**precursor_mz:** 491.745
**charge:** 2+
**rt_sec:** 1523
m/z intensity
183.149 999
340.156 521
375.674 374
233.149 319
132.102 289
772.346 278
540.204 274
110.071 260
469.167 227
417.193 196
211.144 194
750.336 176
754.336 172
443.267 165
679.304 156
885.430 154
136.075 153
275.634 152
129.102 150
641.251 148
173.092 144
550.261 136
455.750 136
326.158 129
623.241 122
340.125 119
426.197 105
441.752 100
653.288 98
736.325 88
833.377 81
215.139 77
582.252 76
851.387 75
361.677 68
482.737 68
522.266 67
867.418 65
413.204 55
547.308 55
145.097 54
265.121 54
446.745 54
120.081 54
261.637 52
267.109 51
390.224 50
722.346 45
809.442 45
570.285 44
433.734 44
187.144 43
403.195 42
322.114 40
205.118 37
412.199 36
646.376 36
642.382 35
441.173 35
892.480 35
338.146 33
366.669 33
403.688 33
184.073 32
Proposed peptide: PISDHEATL (toss-up); or PLSDHEATL (toss-up)
Mass alone cannot separate the I and L versions.
Precursor neutral mass: 981.475 Da
Peaks accounted for for the leading candidate: immonium H = 110.071 | y1 = 132.102 | internal-AT-28 = 145.097 | internal-AT = 173.092 | a2 = 183.149 | b2 = 211.144 | y2-18 = 215.139 | y2 = 233.149 | internal-HE = 267.109 | b5^2 = 275.634 | internal-SDH-18 = 322.114 | internal-HEA = 338.146 | internal-SDH = 340.125 | b6^2 = 340.156 | b7-18^2 = 366.669 | b7^2 = 375.674 | b4 = 413.204 | b8-18^2 = 417.193 | b8^2 = 426.197 | internal-SDHE = 469.167 | p-18^2 = 482.737 | a5 = 522.266 | b5 = 550.261 | y5 = 570.285 | b6 = 679.304 | a7 = 722.346 | b7 = 750.336 | y7-18 = 754.336 | y7 = 772.346 | b8-18 = 833.377 | b8 = 851.387 | y8-18 = 867.418 | y8 = 885.430

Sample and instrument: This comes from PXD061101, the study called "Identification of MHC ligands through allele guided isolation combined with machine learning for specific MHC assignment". Sample: Homo sapiens. W6/32 immunoprecipitation of MHC class I from CHAPS lysates, TFA elution, split onto C18 Sep-Pak with 5/20/35/50% ACN or sequential elution, C18 desalting; nanoLC (EASY-nLC 1200, C18-AQ, 44 min) on Orbitrap Exploris 480 / Q Exactive, DDA. Sample details: strain: LP-1; material: cell line MHC class I immunopeptides; extract: 50% acetonitrile C18 elution. There was no protease digestion in this experiment. The peptide ions were fragmented by HCD.